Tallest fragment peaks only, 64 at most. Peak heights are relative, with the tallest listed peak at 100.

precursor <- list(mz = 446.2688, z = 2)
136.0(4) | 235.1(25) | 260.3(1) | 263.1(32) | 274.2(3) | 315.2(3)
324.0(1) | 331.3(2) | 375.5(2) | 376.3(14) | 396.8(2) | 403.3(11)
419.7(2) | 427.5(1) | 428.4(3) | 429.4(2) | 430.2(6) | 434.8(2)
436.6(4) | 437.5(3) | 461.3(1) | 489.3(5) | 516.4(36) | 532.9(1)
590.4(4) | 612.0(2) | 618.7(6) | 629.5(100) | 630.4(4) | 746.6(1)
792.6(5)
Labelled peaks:
y_2	274.2
y_3	403.3
y_4	516.4
y_5	629.5
y_5(2+)	315.2
y_6	792.6
y_6(2+)	396.8
b_2	263.1
b_3	376.3
b_4	489.3
b_5	618.7
a_2	235.1
a_5	590.4
immonium Y	136.0
y_5 M+1	630.4
Peptide: VYILEVR
Confidence: confident
Mods: none
Elemental formula: C42H70N10O11
Calculated monoisotopic mass: 890.5226 Da
Error: +0.6 ppm
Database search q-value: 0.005
Stretches of unproven order: V6-R7

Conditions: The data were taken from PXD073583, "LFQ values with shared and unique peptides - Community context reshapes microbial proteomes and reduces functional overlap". Experimental condition: medium: YCFA medium. Protein cleavage by trypsin. Fragmentation | CID. Fragment tolerance: 0.5 m/z.